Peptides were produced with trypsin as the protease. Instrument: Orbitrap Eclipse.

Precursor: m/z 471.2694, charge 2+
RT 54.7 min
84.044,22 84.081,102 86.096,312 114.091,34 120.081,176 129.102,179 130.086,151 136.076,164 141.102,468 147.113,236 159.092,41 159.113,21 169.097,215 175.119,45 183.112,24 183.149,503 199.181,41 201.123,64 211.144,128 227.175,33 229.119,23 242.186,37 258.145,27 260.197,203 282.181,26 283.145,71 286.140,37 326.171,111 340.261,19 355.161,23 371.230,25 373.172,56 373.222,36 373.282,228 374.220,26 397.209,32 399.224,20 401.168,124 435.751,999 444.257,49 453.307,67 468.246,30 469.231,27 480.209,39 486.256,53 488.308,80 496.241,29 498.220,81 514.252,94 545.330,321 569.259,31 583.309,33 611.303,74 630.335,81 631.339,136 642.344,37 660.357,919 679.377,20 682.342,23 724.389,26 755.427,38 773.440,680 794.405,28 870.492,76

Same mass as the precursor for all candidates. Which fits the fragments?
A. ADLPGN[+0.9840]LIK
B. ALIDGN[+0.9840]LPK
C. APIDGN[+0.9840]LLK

C, sequence APIDGN[+0.9840]LLK. A count of matched b and y ions gives 10 for A, 3 for B and 14 for C.

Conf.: 99%
Annotation: y8^2+ = 435.75, y6 = 660.36, y7 = 773.44, internal PI-CO = 183.15, a2 = 141.10, y5 = 545.33, imm L/I = 86.10, y1 = 147.11, y3 = 373.28, b2 = 169.10, y2 = 260.20, y1-H2O = 129.10, y1-NH3 = 130.09, internal PI = 211.14, internal IDGN[+0.9840] = 401.17, internal PID = 326.17, imm K-NH3 = 84.08, internal PIDGN[+0.9840] = 498.22, y4 = 488.31, y8 = 870.49, internal PIDGN[+0.9840]L = 611.30, internal ID-CO = 201.12, internal LL-CO = 199.18, y7-H2O = 755.43, internal IDG = 286.14, y2-H2O = 242.19, y6-H2O = 642.34, internal LL = 227.18, b4 = 397.21, b6 = 569.26, b3 = 282.18, internal ID = 229.12, b7 = 682.34, internal GN[+0.9840]LL = 399.22